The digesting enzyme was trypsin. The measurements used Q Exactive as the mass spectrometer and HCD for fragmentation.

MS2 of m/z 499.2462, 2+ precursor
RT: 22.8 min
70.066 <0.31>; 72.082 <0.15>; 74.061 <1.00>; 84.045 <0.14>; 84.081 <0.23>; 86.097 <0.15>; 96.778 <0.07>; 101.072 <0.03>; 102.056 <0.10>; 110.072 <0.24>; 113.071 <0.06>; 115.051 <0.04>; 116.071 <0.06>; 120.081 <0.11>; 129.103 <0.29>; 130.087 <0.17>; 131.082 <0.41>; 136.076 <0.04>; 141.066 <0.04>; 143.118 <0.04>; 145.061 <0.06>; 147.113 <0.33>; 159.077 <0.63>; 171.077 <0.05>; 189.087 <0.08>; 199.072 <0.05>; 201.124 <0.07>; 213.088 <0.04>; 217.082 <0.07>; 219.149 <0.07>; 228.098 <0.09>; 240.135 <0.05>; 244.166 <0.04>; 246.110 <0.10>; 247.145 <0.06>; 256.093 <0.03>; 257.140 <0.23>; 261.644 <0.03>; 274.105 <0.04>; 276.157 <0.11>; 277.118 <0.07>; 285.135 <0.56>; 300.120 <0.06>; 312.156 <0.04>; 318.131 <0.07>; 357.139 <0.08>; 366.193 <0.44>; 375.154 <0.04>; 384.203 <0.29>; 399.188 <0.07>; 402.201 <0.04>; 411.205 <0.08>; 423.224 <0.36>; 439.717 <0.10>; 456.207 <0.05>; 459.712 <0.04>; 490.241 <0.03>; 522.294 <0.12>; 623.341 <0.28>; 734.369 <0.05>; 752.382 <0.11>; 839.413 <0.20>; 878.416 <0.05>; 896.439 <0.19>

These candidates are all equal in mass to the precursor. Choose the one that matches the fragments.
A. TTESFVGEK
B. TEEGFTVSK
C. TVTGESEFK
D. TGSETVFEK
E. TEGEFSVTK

Candidate D: TGSETVFEK. How many b and y ions does each candidate match? 3 for A, 3 for B, 5 for C, 11 for D and 3 for E.

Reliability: 99%
Fragment assignments:
147.113 y1
276.157 y2
423.224 y3
522.294 y4
623.341 y5
752.382 y6
839.413 y7
896.439 y8
159.077 b2
246.110 b3
375.154 b4
129.103 y1-18
130.087 y1-17
734.369 y6-18
411.205 y7-18^2
439.717 y8-18^2
141.066 b2-18
228.098 b3-18
357.139 b4-18
74.061 a1
131.082 a2
490.241 prec-18^2
145.061 int. GS
189.087 int. SE-28
199.072 int. SE-18
201.124 int. TV
217.082 int. SE
219.149 int. VF-28
247.145 int. VF
256.093 int. GSE-18
274.105 int. GSE
277.118 int. FE
300.120 int. SET-18
318.131 int. SET
72.082 immonium V
84.045 immonium E-18
84.081 immonium K-17
102.056 immonium E
120.081 immonium F